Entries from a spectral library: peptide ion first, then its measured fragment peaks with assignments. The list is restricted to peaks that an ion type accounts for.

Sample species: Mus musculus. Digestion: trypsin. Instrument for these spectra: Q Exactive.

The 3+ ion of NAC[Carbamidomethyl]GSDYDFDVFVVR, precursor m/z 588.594
BEGIN PEAKS
picco 133.043 int. 6 C(cam) immonium
picco 136.076 int. 36 Y immonium
picco 158.092 int. 24 a2
picco 175.119 int. 11 y1
picco 219.149 int. 11 internal VF-CO
picco 235.108 int. 8 internal DF-CO
picco 247.144 int. 12 internal VF
picco 263.103 int. 9 internal DF
picco 274.187 int. 24 y2
picco 346.117 int. 7 b3
picco 373.255 int. 40 y3
picco 420.118 int. 12 internal C[Carbamidomethyl]GSD
picco 490.170 int. 10 b5
picco 520.324 int. 100 y4
picco 605.198 int. 10 b6
picco 619.395 int. 43 y5
picco 734.419 int. 54 y6
picco 881.487 int. 26 y7
END PEAKS
Probability correct: 99%

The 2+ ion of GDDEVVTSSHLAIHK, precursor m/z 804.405
BEGIN PEAKS
picco 173.056 int. 12 b2
picco 245.077 int. 65 internal DE
picco 251.150 int. 13 internal HL
picco 266.161 int. 11 y2-H2O
picco 284.172 int. 31 y2
picco 288.083 int. 54 b3
picco 344.146 int. 11 internal DEV
picco 389.131 int. 14 a4
picco 397.256 int. 8 y3
picco 399.116 int. 11 b4-H2O
picco 417.125 int. 61 b4
picco 468.293 int. 15 y4
picco 488.199 int. 15 a5
picco 498.184 int. 17 b5-H2O
picco 516.194 int. 36 b5
picco 546.815 int. 9 y10 2+
picco 581.380 int. 9 y5
picco 718.433 int. 11 y6
picco 892.504 int. 39 y8
picco 993.550 int. 100 y9
picco 1074.610 int. 15 y10-H2O
picco 1092.612 int. 57 y10
picco 1211.554 int. 15 b12
picco 1212.554 int. 15 b12 isotope
END PEAKS
Probability correct: 99%